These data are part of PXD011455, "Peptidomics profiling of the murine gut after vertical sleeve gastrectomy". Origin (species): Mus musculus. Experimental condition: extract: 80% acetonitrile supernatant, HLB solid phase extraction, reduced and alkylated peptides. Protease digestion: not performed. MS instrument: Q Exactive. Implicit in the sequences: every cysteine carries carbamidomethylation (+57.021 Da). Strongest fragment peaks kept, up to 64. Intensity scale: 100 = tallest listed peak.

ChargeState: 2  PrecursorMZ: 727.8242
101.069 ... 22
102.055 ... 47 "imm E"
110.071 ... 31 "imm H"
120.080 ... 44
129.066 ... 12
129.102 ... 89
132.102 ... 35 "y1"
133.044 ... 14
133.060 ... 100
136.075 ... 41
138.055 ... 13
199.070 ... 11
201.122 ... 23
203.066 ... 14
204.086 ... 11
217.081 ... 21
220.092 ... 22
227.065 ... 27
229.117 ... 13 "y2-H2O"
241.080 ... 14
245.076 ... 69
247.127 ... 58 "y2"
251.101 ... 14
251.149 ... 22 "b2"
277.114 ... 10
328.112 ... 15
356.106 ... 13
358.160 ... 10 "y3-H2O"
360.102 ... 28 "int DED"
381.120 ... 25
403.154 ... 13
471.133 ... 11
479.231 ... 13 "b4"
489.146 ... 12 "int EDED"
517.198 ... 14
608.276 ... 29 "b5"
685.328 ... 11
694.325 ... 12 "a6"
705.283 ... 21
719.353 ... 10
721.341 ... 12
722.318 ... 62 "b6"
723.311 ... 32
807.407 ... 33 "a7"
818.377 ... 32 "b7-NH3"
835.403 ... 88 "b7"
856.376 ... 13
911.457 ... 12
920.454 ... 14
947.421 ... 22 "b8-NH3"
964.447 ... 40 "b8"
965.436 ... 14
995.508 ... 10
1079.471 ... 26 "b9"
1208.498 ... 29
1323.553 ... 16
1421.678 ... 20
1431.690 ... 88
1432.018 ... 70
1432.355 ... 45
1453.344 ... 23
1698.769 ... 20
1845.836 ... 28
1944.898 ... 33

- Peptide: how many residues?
  12 residues in total.

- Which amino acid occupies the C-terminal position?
  L/I, leucine or isoleucine.

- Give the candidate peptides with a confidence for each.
  IHNNENIEDEDL [almost certain]